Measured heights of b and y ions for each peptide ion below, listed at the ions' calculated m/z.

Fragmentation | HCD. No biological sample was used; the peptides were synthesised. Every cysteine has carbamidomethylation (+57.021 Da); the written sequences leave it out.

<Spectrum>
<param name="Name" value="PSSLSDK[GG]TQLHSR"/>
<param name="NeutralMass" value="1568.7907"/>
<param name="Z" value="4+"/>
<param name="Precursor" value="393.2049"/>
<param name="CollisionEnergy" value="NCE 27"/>
<mz_values>175.119 185.092 200.109 214.122 256.651 262.151 272.124 320.680 328.518 366.860 371.204 385.208 395.871 399.210 433.565 462.576 472.240 491.587 492.273 512.294 529.759 549.786 587.267 593.302 640.353 649.844 693.360 741.400 983.538</mz_values>
<intensity_values>10.00 22.00 14.00 3.00 9.00 48.00 34.01 8.00 4.00 4.00 100.00 31.01 7.00 83.01 5.00 2.00 10.00 3.00 26.00 68.02 2.00 24.00 16.00 52.00 25.00 13.00 3.00 35.01 1.00</intensity_values>
<ann>"y(1)" "b(2)" "y(3)^2+" "y(5)^3+" "y(4)^2+" "y(2)" "b(3)" "y(5)^2+" "y(7)^3+" "y(8)^3+" "y(6)^2+" "b(4)" "y(9)^3+" "y(3)" "y(10)^3+" "y(11)^3+" "b(5)" "y(12)^3+" "y(7)^2+" "y(4)" "b(9)^2+" "y(8)^2+" "b(6)" "y(9)^2+" "y(5)" "y(10)^2+" "y(11)^2+" "y(6)" "y(7)"</ann>
</Spectrum>

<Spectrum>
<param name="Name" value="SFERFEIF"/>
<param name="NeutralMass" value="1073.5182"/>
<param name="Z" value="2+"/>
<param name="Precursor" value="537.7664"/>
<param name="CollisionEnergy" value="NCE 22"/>
<mz_values>166.086 235.108 279.170 364.150 398.685 455.227 494.250 520.251 667.320 711.382 796.362 840.425 909.446</mz_values>
<intensity_values>81.98 10.00 20.00 1.00 16.00 14.00 1.00 4.00 3.00 2.00 70.02 23.00 100.00</intensity_values>
<ann>"y(1)" "b(2)" "y(2)" "b(3)" "b(6)^2+" "b(7)^2+" "y(7)^2+" "b(4)" "b(5)" "y(5)" "b(6)" "y(6)" "b(7)"</ann>
</Spectrum>

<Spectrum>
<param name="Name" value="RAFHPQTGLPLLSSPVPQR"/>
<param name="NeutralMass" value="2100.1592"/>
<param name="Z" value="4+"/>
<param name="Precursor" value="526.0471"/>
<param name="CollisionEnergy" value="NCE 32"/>
<mz_values>175.119 200.619 298.679 342.195 369.196 400.230 448.230 499.299 504.772 512.273 553.299 596.352 609.841 666.383 683.383 737.384 770.416 883.500 895.453 1008.537 1218.674</mz_values>
<intensity_values>5.00 2.00 11.00 3.00 4.00 34.01 21.00 6.00 100.00 15.00 21.00 64.01 39.99 4.00 11.00 2.00 21.00 3.00 1.00 14.00 1.00</intensity_values>
<ann>"y(1)" "y(3)^2+" "y(5)^2+" "y(6)^2+" "b(6)^2+" "y(3)" "b(8)^2+" "y(4)" "b(9)^2+" "b(4)" "b(10)^2+" "y(5)" "b(11)^2+" "b(12)^2+" "y(6)" "b(6)" "y(7)" "y(8)" "b(8)" "b(9)" "b(11)"</ann>
</Spectrum>

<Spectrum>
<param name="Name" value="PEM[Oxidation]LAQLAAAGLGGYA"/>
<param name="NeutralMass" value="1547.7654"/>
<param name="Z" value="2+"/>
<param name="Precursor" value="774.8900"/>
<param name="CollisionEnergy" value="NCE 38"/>
<mz_values>227.103 253.118 310.140 367.161 374.138 480.245 487.222 537.267 558.259 608.304 679.341 686.318 799.402 870.439 941.476 1012.513 1069.535</mz_values>
<intensity_values>26.00 62.01 16.00 9.00 100.00 8.00 41.99 6.00 46.00 6.00 2.00 70.02 37.01 26.00 17.00 5.00 18.01</intensity_values>
<ann>"b(2)" "y(2)" "y(3)" "y(4)" "b(3)" "y(5)" "b(4)" "y(6)" "b(5)" "y(7)" "y(8)" "b(6)" "b(7)" "b(8)" "b(9)" "b(10)" "b(11)"</ann>
</Spectrum>

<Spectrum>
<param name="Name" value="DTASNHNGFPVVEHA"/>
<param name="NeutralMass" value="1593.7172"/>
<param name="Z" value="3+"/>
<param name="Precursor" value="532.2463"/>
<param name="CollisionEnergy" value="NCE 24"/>
<mz_values>217.082 227.114 326.177 356.156 399.162 399.711 455.225 472.696 553.773 554.293 610.794 651.346 654.310 689.829 797.317 855.436 944.386</mz_values>
<intensity_values>25.00 10.00 89.01 6.00 6.00 2.00 17.00 12.00 3.00 14.00 4.00 100.00 26.00 77.00 18.99 3.00 23.00</intensity_values>
<ann>"b(2)" "y(2)" "y(6)^2+" "y(3)" "b(8)^2+" "y(7)^2+" "y(4)" "b(9)^2+" "y(10)^2+" "y(5)" "y(11)^2+" "y(6)" "y(12)^2+" "y(13)^2+" "b(8)" "y(8)" "b(9)"</ann>
</Spectrum>

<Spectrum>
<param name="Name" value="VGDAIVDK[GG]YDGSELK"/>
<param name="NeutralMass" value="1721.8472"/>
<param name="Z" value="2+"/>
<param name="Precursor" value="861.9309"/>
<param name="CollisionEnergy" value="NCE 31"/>
<mz_values>147.113 157.097 260.197 272.124 343.161 389.239 456.245 476.271 533.293 555.314 584.778 634.312 648.320 670.341 690.854 726.372 783.886 811.383 812.397 912.479 1053.521 1075.542 1168.548 1190.569 1267.616 1380.701 1451.738</mz_values>
<intensity_values>15.00 6.00 18.01 58.01 100.00 4.00 46.00 7.00 46.00 8.00 5.00 11.00 32.01 5.00 6.00 5.00 4.00 43.99 20.00 6.00 34.01 3.00 89.99 2.00 97.02 17.00 2.00</intensity_values>
<ann>"y(1)" "b(2)" "y(2)" "b(3)" "b(4)" "y(3)" "b(5)" "y(4)" "y(5)" "b(6)" "y(9)^2+" "y(10)^2+" "y(6)" "b(7)" "y(11)^2+" "y(12)^2+" "y(13)^2+" "y(7)" "y(14)^2+" "b(8)" "y(8)" "b(9)" "y(9)" "b(10)" "y(10)" "y(11)" "y(12)"</ann>
</Spectrum>

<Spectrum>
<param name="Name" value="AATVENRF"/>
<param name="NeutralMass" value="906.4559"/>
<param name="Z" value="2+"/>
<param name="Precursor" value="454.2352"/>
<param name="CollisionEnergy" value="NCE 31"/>
<mz_values>143.081 166.086 244.129 322.187 371.696 436.230 565.273 664.341 765.389 836.426</mz_values>
<intensity_values>17.00 6.00 12.00 4.00 2.00 29.00 100.00 46.00 52.00 7.00</intensity_values>
<ann>"b(2)" "y(1)" "b(3)" "y(2)" "b(7)^2+" "y(3)" "y(4)" "y(5)" "y(6)" "y(7)"</ann>
</Spectrum>

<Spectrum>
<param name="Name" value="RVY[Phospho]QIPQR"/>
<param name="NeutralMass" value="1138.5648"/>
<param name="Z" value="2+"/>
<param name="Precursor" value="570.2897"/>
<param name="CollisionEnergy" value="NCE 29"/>
<mz_values>175.119 400.230 513.314 627.265 740.349 884.403 965.460 983.471</mz_values>
<intensity_values>50.00 79.98 8.00 16.00 100.00 8.00 38.99 18.99</intensity_values>
<ann>"y(1)" "y(3)" "y(4)" "b(4)" "b(5)" "y(6)" "b(7)" "y(7)"</ann>
</Spectrum>

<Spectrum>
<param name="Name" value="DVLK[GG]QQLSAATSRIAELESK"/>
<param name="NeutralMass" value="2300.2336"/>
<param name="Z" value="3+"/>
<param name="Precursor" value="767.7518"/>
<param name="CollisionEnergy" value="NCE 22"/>
<mz_values>215.103 234.145 328.187 476.271 567.312 570.325 638.349 681.865 698.383 738.407 802.436 826.442 866.465 913.492 987.534 1034.555 1044.076</mz_values>
<intensity_values>21.83 12.73 10.91 5.46 7.28 32.75 5.46 18.18 9.09 20.00 27.29 5.46 100.00 9.09 52.75 18.18 81.84</intensity_values>
<ann>"b(2)" "y(2)" "b(3)" "y(4)" "y(10)^2+" "b(4)" "y(12)^2+" "y(13)^2+" "b(5)" "y(14)^2+" "y(15)^2+" "b(6)" "y(16)^2+" "b(16)^2+" "y(17)^2+" "b(18)^2+" "y(18)^2+"</ann>
</Spectrum>

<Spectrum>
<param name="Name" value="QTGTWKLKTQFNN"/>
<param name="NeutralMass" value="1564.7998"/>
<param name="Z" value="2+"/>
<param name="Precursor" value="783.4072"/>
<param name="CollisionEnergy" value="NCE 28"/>
<mz_values>133.061 230.114 247.104 388.183 394.172 522.231 623.278 660.359 668.854 702.357 717.380 719.378 751.373 815.441 864.457 943.536 992.552 1172.642 1178.632 1336.701</mz_values>
<intensity_values>26.66 86.67 73.34 33.33 86.67 20.00 39.99 46.66 53.32 26.66 100.00 26.66 93.31 26.66 86.67 46.66 73.34 13.33 33.33 33.33</intensity_values>
<ann>"y(1)" "b(2)" "y(2)" "b(4)" "y(3)" "y(4)" "y(5)" "b(11)^2+" "y(11)^2+" "b(6)" "b(12)^2+" "y(12)^2+" "y(6)" "b(7)" "y(7)" "b(8)" "y(8)" "b(10)" "y(9)" "y(11)"</ann>
</Spectrum>